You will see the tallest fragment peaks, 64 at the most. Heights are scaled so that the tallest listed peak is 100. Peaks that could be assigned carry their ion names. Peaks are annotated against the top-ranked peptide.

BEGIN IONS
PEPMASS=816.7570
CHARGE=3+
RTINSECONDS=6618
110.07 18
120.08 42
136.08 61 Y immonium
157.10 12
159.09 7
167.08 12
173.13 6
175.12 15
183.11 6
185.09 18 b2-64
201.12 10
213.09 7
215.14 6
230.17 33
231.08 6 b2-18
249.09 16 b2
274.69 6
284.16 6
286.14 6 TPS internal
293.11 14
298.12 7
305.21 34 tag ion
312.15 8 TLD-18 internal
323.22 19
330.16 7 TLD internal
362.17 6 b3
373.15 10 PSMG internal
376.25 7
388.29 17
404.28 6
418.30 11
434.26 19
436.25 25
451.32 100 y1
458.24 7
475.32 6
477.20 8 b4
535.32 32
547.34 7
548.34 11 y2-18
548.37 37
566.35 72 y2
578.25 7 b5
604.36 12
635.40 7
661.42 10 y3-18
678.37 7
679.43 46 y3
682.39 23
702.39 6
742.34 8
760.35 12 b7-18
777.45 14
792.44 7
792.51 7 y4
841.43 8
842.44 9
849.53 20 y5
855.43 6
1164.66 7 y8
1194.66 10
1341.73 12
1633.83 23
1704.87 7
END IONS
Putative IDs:
1) M[+15.9949]TLDTLSIYETPSMGLLDK[+304.2071], probability 0.99
PTMs: oxidation on M1 and a TMTpro tag on K19
Theoretical neutral mass: 2447.2500 Da
Mass error: -0.3 ppm
Cleavages seen: 10 of 18
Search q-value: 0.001
Source protein: Eukaryotic translation initiation factor 3 subunit B (Eif3b, Q8JZQ9)
Residues: 430-448
Precursor neutral mass: 2447.249 Da
Stretches of unproven order: M1-T2, L6-T11, P12-M14

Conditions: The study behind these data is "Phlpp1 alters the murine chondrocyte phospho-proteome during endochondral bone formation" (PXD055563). Organism: Mus musculus. Enzyme used for proteolysis: trypsin. The spectra were recorded on Orbitrap Fusion Lumos.